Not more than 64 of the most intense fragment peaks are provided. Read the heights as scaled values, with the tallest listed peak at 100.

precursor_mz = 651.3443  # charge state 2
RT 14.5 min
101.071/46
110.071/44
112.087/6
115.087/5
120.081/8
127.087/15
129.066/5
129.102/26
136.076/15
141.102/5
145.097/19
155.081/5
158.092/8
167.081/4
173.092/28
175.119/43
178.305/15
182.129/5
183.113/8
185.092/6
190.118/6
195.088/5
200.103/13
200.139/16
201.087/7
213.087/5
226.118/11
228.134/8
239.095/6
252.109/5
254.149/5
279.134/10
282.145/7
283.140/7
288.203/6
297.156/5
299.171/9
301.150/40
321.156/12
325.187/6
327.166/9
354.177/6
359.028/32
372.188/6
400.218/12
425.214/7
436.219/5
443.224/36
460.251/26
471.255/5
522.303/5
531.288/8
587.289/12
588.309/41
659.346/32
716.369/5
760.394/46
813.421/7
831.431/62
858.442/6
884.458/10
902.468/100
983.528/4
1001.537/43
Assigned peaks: y1 = 175.119; y4 = 460.251; y5 = 531.288; y6 = 588.309; y7 = 659.346; y8 = 760.394; y9 = 831.431; y10 = 902.468; y11 = 1001.537; b2 = 173.092; b3 = 301.150; b4 = 400.218; b5 = 471.255; y1-NH3 = 158.092; y4-NH3 = 443.224; y8-NH3 2+ = 372.188; y9-H2O = 813.421; y10-H2O = 884.458; y11-H2O = 983.528; b2-H2O = 155.081; b3-H2O = 283.140; a2 = 145.097; AG internal = 129.066; PS-H2O internal = 167.081; PS internal = 185.092; AQ internal = 200.103; QV-CO internal = 200.139; GAP internal = 226.118; QV internal = 228.134; AGAP internal = 297.156; AQV internal = 299.171; Q immonium = 101.071; R-NH3 immonium = 112.087
Leading candidate: TAQVAATAGAPSTR
Confidence in the match: almost certain, 99%
Formula: C53H92N18O20
Theoretical neutral mass: 1300.6735 Da
Mass error: +0.4 ppm
Organism: Scylla paramamosain

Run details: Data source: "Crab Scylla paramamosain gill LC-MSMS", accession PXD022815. Material from Scylla paramamosain was analysed. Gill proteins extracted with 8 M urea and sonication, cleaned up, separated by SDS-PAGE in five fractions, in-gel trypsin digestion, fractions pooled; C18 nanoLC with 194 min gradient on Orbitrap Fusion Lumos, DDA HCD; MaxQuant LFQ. The digest was prepared with trypsin. For these measurements the instrument was Orbitrap Fusion Lumos and fragmentation was done by HCD.